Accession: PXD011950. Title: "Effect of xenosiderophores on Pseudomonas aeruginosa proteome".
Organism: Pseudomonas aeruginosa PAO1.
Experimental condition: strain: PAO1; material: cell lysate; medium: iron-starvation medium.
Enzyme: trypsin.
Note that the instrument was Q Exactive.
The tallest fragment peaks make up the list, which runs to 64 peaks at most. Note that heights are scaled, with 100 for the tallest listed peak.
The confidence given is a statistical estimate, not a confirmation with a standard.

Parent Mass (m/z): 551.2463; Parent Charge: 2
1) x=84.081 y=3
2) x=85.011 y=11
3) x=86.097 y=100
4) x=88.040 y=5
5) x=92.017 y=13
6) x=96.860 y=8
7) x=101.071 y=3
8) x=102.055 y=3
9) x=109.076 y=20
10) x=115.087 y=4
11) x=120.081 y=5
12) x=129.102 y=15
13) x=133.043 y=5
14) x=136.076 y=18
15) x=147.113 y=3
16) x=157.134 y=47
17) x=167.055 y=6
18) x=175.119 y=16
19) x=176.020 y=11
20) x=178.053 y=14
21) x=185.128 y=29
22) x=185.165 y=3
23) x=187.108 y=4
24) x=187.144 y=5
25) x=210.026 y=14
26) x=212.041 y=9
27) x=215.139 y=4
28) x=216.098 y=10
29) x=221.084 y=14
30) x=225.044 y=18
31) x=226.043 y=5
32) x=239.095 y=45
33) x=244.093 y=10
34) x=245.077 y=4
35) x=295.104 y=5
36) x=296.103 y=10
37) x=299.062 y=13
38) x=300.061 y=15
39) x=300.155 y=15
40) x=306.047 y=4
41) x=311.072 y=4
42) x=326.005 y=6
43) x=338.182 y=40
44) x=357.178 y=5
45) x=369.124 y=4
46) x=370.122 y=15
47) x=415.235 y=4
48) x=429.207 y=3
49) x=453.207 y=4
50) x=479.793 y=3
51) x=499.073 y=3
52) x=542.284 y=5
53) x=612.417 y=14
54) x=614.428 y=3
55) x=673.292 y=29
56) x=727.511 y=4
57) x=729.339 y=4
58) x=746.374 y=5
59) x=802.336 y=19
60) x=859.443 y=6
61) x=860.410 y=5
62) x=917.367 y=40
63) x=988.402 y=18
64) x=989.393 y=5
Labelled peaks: y1 +R (175.12), y2 +Y (338.18), y3 +D (453.21), y5 +GY (673.29), y6 +E (802.34), y7 +D (917.37), y8 +A (988.40), b2 +LA (185.13), b3 +D (300.16), a2 (157.13), internal DE (245.08), imm. L/I (86.10), imm. D (88.04), imm. E (102.06), imm. Y (136.08)
Putative IDs:
1) LADEGYDYR	0.99
Modifications: none
Elemental formula: C48H68N12O18
Protein: Esterase TesA (tesA, Q9HZY8)
Location: 51-59
Organism: Pseudomonas aeruginosa
Neutral mass: 1100.478 Da